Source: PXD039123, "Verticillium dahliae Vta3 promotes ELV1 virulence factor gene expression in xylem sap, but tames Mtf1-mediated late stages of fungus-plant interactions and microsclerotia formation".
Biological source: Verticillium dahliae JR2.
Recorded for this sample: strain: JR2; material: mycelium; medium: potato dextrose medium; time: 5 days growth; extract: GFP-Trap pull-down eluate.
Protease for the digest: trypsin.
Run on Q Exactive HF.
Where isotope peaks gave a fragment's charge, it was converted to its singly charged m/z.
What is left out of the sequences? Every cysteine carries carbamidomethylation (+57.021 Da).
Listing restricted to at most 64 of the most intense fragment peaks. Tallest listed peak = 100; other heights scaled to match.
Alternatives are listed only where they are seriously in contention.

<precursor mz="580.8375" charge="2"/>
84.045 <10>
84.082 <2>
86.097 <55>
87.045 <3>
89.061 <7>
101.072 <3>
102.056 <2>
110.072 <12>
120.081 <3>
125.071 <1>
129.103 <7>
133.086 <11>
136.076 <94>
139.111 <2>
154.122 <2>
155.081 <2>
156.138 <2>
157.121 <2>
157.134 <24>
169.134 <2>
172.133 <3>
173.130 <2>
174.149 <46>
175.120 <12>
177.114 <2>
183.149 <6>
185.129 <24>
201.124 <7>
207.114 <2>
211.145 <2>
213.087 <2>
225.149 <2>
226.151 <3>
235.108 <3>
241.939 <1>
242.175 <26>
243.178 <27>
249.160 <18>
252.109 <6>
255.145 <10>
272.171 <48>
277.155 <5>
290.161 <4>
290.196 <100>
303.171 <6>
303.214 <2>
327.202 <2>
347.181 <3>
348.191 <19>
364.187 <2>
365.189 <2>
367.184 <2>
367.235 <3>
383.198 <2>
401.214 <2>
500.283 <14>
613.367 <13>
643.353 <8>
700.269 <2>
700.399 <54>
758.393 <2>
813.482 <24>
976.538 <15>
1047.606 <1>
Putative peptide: LAYLSLVEPR (0.99)
Modifications: none | Formula: C54H89N13O15 | Calculated monoisotopic mass: 1159.6601 Da | Error: +0.3 ppm | Matched intensity: 59% | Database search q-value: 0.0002 | Measured neutral mass: 1159.660 Da | Order not shown by the fragments: L1-A2
What each peak is:
m/z 84.045: imm E-H2O
m/z 86.097: imm L/I
m/z 102.056: imm E
m/z 136.076: imm Y
m/z 157.134: a2
m/z 173.130: int. LS-CO
m/z 175.120: y1
m/z 185.129: b2
m/z 201.124: int. LS
m/z 207.114: int. AY-CO
m/z 235.108: int. AY
m/z 249.160: int. YL-CO
m/z 255.145: y2-NH3
m/z 272.171: y2
m/z 277.155: int. YL
m/z 348.191: b3
m/z 364.187: int. YLS
m/z 401.214: y3
m/z 500.283: y4
m/z 613.367: y5
m/z 700.399: y6
m/z 813.482: y7
m/z 976.538: y8